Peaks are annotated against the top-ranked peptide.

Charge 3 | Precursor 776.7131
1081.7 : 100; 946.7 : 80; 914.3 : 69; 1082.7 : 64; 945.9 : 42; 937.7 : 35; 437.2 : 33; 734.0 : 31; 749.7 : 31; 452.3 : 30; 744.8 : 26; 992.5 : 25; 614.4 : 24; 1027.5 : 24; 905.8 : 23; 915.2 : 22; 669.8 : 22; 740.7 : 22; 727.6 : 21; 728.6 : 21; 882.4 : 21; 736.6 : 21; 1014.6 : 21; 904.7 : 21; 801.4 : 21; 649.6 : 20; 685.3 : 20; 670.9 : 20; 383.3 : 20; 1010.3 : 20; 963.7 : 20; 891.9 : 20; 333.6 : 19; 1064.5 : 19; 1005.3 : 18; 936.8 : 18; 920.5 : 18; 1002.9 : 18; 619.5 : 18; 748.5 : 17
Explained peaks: {"383.3": "b(7)++", "619.5": "b(12)++", "669.8": "b(13)++", "727.6": "b(14)++", "1010.3": "b(19)++"}
Likeliest peptide: ARVDDHALASSNTDFAFSLYK - 0.90
Mods: none
Elemental formula: C103H154N28O34
Error: -0.3 ppm
Backbone bonds with an ion: 5 of 20
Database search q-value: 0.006
Protein match: Uncharacterized protein (LOC101116892, A0AC11BCX1)
Protein positions: 97-117
Organism: Ovis aries
Neutral mass: 2327.117 Da

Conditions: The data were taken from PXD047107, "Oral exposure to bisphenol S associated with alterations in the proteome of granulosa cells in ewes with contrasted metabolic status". The sample was sourced from Ovis aries. enzyme=trypsin. For these measurements the instrument was LTQ Orbitrap Velos. MS2 resolution: low (0.5 m/z tolerance).